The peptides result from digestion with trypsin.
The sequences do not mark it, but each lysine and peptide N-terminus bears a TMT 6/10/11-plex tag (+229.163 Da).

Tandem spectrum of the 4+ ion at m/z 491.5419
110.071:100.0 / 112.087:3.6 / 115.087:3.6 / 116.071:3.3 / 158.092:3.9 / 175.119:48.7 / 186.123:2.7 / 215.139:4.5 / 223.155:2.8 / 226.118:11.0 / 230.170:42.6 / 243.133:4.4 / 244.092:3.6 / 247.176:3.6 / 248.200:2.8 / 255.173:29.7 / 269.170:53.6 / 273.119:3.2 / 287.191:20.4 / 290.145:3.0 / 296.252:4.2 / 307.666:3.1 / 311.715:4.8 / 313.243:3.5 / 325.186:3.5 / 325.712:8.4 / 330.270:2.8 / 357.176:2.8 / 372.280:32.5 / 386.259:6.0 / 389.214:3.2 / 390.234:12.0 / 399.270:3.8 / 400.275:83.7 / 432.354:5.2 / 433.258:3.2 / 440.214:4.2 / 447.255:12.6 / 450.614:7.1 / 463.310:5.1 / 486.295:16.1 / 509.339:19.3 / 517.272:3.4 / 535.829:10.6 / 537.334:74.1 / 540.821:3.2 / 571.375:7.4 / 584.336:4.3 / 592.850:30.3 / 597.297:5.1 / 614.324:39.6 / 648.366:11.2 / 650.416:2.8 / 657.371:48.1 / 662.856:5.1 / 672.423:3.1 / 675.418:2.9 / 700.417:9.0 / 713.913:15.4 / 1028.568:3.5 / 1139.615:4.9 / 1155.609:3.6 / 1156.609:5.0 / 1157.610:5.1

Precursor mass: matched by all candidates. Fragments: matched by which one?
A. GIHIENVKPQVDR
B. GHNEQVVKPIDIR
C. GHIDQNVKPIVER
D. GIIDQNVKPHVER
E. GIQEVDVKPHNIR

GIHIENVKPQVDR, listed as A. b and y ions matched to peaks: 21 for A, 2 for B, 5 for C, 3 for D and 4 for E.

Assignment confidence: almost certain
Peak labels: immonium H (110.071) | immonium R-NH3 (112.087) | y1-NH3 (158.092) | y1 (175.119) | internal-IE-CO (215.139) | internal-PQ (226.118) | cleaved tag (230.170) | internal-IE (243.133) | internal-EN (244.092) | b3^2 (269.170) | y2-NH3 (273.119) | b1 (287.191) | y2 (290.145) | y5^2 (307.666) | internal-PQV (325.186) | b4^2 (325.712) | internal-IEN (357.176) | a2 (372.280) | y3 (389.214) | b5^2 (390.234) | b2 (400.275) | internal-PQVD (440.214) | b6^2 (447.255) | b8^3 (450.614) | y6^2 (486.295) | a3 (509.339) | y4 (517.272) | y7^2 (535.829) | b3 (537.334) | internal-NVK (571.375) | y8-NH3^2 (584.336) | y8^2 (592.850) | y5-NH3 (597.297) | y5 (614.324) | y9-H2O^2 (648.366) | b4 (650.416) | y9^2 (657.371) | b8^2 (675.418) | internal-ENVK (700.417) | y10^2 (713.913)